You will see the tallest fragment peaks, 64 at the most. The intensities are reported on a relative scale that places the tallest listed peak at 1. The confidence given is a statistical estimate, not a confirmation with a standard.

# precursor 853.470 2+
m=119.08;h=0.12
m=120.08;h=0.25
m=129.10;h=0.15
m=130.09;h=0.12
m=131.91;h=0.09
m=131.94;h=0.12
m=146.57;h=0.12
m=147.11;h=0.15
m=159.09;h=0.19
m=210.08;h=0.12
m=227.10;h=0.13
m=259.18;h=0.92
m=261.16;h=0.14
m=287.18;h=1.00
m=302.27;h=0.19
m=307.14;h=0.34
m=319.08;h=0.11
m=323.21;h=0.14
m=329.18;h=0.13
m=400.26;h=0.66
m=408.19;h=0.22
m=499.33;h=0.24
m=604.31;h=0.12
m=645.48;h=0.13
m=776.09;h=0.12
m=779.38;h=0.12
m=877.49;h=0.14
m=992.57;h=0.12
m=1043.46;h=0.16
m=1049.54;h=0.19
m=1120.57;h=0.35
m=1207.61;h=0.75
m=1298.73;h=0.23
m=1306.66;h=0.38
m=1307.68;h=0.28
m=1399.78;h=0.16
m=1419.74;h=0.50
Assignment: (+26)-FLLVSAGDRVTITC(cam)K
Est. probability: 0.85
Alternative assignments: none
PTMs: an acetaldehyde adduct on the N-terminus and carbamidomethylation on C14; Measured neutral mass: 1704.925 Da; Stretches of unproven order: F1-L2, G7-D8, R9-I12
Annotation: y1 = 147.11, y2 = 307.14, y3 = 408.19, y7 = 877.49, y9 = 1049.54, y10 = 1120.57, y11 = 1207.61, y11(2+) = 604.31, y12 = 1306.66, y13 = 1419.74, b2 = 287.18, b3 = 400.26, b4 = 499.33, b12 = 1298.73, b13 = 1399.78, y1-H2O = 129.10, y1-NH3 = 130.09, a2 = 259.18, Imm-F = 120.08

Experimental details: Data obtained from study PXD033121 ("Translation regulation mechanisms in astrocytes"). Organism(s): Mus musculus. Digestion was done with trypsin. MS instrument: Q Exactive HF | fragmentation: HCD.